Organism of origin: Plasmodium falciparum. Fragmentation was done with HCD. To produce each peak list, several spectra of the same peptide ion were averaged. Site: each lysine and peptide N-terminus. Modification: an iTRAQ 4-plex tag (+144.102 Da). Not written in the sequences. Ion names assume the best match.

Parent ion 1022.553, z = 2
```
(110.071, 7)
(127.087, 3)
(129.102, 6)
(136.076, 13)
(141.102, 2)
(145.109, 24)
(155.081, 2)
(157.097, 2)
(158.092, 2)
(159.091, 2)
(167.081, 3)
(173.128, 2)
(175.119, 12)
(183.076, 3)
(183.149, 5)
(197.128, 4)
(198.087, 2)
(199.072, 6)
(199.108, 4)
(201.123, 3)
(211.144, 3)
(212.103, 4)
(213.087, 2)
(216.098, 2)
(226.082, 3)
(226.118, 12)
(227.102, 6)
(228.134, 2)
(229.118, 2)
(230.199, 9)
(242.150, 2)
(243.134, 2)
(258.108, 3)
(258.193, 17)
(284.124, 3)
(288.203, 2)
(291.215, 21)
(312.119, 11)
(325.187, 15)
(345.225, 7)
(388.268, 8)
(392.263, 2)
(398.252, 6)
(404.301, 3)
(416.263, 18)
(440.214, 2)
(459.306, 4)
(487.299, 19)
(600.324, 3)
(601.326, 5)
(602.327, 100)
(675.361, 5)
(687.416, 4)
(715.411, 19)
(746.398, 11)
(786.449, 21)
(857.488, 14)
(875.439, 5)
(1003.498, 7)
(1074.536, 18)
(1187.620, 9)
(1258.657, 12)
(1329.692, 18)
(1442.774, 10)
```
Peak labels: 145.11 [whole tag]; 158.09 [y1-NH3]; 175.12 [y1]; 201.12 [int. DI-CO]; 229.12 [int. DI]; 230.20 [a1]; 258.11 [int. QE]; 258.19 [b1]; 288.20 [y2]; 345.23 [b2]; 388.27 [a3]; 398.25 [b3-H2O]; 416.26 [b3]; 459.31 [a4]; 487.30 [b4]; 602.33 [b5]; 675.36 [y6]; 687.42 [a6]; 715.41 [b6]; 746.40 [y7]; 786.45 [b7]; 857.49 [b8]; 875.44 [y8]; 1003.50 [y9]; 1074.54 [y10]; 1187.62 [y11]; 1258.66 [y12]; 1329.69 [y13]; 1442.77 [y14]
Leading candidate: ISAADIAAIAQEAGMQAIR (confident, 99%)
Modified residues: only the fixed ones
Elemental formula: C84[13C]3H150N25[15N]O28S
Backbone bonds with an ion: 15 of 18
Residues the ladder does not order: G14-A17